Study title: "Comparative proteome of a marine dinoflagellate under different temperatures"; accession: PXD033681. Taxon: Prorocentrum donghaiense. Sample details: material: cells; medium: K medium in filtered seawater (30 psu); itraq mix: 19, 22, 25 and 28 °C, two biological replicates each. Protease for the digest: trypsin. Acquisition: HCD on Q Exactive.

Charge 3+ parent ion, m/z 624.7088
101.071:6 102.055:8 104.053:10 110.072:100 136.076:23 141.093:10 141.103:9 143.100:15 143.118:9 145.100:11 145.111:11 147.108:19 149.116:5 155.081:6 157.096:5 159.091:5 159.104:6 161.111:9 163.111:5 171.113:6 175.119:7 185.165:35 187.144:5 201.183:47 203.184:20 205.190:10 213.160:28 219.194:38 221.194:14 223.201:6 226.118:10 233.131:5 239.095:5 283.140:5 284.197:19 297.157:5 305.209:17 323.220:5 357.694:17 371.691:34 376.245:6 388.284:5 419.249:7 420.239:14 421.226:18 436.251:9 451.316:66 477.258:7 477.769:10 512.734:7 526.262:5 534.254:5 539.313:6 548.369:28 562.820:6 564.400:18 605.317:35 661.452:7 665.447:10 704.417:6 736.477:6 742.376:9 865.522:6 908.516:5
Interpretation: IVAVTGPQAAVEATLK[+304.2054] (99%)
Elemental formula: C77[13C]7H146N21[15N]O25; Calculated monoisotopic mass: 1871.1035 Da; Intensity explained: 26%; Bond coverage: 8 of 15; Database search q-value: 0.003; From protein: Alanine--tRNA ligase (PCOR1329_LOCUS26152, A0ABN9S382); Stretches of unproven order: I1-V2, V4-A10
Fragment annotation: {"101.071": "imm(Q)", "102.055": "imm(E)", "185.165": "a2", "213.160": "b2", "283.140": "internal GPQ", "284.197": "b3", "297.157": "internal PQA", "305.209": "whole tag", "451.316": "y1", "564.400": "y2", "665.447": "y3", "736.477": "y4", "865.522": "y5", "908.516": "b10"}